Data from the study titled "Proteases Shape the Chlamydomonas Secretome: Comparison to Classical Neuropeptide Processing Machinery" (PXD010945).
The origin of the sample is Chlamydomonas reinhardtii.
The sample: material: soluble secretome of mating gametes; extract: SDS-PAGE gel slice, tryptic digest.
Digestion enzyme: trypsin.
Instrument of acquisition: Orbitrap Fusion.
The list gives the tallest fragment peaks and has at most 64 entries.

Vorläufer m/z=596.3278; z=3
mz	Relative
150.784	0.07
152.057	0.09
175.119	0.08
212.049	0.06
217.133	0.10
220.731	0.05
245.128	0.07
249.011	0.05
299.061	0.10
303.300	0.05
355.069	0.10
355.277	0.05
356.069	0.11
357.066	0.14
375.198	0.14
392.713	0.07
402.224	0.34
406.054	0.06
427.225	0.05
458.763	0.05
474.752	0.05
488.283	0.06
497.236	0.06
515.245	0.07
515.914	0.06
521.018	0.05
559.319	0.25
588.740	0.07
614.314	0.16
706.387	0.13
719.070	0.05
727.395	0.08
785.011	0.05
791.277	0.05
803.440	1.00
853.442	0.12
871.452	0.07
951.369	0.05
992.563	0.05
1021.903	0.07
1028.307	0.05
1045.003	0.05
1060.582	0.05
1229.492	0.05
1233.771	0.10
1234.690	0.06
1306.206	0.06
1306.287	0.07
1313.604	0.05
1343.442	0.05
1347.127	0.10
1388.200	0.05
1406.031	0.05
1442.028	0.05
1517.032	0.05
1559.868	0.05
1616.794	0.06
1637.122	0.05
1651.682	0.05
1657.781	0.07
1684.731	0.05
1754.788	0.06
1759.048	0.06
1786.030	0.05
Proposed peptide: TGGLADVLGSLPFALAER
Estimated confidence: 99%
Modified residues: none | Elemental formula: C80H131N21O25 | Calculated mass: 1785.9625 Da | Mass error: -0.5 ppm | Explained intensity: 49% | Bonds covered: 10 of 17 | Source protein: Starch synthase catalytic domain-containing protein (CHLRE_04g215150v5, A0A2K3DTR9) | Residues whose order the peaks leave open: T1-D6, G9-S10, A16-E17
Fragment matches: 175.12 -> y(1); 217.13 -> int(PF-CO); 245.13 -> int(PF); 375.20 -> y(3); 402.22 -> y(7)^2+; 458.76 -> y(8)^2+; 488.28 -> y(4); 497.24 -> b(6)-H2O; 515.25 -> b(6); 559.32 -> y(5); 614.31 -> b(7); 706.39 -> y(6); 727.40 -> b(8); 803.44 -> y(7); 853.44 -> b(10)-H2O; 871.45 -> b(10); 1060.58 -> y(10)